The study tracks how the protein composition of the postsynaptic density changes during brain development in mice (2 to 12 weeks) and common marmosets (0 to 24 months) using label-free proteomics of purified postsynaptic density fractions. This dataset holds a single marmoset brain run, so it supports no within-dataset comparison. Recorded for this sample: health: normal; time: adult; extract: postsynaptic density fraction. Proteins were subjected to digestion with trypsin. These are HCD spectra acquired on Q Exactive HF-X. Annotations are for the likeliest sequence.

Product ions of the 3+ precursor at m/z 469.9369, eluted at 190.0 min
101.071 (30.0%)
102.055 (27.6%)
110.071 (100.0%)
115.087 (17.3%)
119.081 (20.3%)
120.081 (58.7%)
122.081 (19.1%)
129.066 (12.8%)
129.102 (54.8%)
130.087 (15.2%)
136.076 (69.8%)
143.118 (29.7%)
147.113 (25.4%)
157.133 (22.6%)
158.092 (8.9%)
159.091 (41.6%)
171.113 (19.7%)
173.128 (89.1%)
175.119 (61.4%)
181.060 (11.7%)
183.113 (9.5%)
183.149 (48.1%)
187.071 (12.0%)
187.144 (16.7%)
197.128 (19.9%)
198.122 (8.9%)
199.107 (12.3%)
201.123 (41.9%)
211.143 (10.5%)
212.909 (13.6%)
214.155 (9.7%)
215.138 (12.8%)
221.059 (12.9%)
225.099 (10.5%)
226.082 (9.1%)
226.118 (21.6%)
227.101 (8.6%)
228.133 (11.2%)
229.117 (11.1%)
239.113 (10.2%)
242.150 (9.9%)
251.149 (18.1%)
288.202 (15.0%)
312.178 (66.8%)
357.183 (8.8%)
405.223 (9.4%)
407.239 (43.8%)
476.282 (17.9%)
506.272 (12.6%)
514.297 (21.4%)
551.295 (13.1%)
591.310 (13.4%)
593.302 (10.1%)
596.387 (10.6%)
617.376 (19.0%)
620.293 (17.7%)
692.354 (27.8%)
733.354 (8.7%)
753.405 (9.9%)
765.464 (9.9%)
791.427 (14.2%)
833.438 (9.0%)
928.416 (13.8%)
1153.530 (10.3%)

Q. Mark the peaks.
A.
m/z 175.119: y1
m/z 288.202: y2
m/z 476.282: y4
m/z 591.310: y5
m/z 692.354: y6
m/z 791.427: y7
m/z 251.149: b2
m/z 407.239: b4
m/z 617.376: b6
m/z 158.092: y1-NH3
m/z 110.071: imm(H)

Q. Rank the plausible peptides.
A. HLGVPIVTDSTLR (prob. 0.99)

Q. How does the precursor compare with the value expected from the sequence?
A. Referenced to the computed m/z of 469.9367, the error is +0.5 ppm.